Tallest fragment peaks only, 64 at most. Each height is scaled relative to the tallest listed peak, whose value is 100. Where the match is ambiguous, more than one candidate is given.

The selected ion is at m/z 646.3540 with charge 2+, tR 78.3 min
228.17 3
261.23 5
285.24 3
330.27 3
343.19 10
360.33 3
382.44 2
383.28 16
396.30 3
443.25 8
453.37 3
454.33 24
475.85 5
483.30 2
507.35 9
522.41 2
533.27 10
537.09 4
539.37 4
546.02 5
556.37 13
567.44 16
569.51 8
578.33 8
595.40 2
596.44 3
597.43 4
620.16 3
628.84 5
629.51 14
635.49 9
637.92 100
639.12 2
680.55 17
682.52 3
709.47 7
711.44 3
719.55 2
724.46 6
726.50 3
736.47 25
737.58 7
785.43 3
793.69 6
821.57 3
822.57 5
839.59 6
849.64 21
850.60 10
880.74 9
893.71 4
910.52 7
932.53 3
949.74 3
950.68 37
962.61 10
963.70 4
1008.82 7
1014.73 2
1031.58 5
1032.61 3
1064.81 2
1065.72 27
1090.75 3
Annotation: y2 at 261.23, b3 at 330.27, y3-NH3 at 343.19, y3 at 360.33, b4 at 443.25, y4 at 507.35, b5-NH3 at 539.37, b5 at 556.37, y5 at 635.49, y6 at 736.47, y6 isotope at 737.58, b7 at 785.43, y7 at 849.64, y7 isotope at 850.60, b8 at 932.53, y8 at 962.61, y8 isotope at 963.70, b9 at 1031.58, b9 isotope at 1032.61, y9 at 1090.75
Rank 1: SNQLLTQFVNK
Assignment confidence: 99%
Alternative assignments: n/a
Modifications: none; Formula: C57H94N16O18; Theoretical neutral mass: 1290.6932 Da; Cleavages seen: 8 of 10; Source protein: Acetolactate synthase (ilvB, A0A0H3K9N7); Organism: Staphylococcus aureus; Measured neutral mass: 1290.693 Da; Order not fixed by the main ion series: S1-N2, N10-K11

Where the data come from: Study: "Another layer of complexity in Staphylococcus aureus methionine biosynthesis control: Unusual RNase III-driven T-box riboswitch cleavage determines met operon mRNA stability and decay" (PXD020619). The sample was taken from Staphylococcus aureus subsp. aureus str. Newman. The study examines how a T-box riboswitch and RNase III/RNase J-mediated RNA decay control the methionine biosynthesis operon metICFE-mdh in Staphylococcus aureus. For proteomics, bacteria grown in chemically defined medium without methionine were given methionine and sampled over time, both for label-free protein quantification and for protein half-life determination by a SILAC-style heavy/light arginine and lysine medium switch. The peptides come from proteins digested with trypsin. Acquired with CID fragmentation. Fragment masses are of low resolution, good to about 0.5 m/z.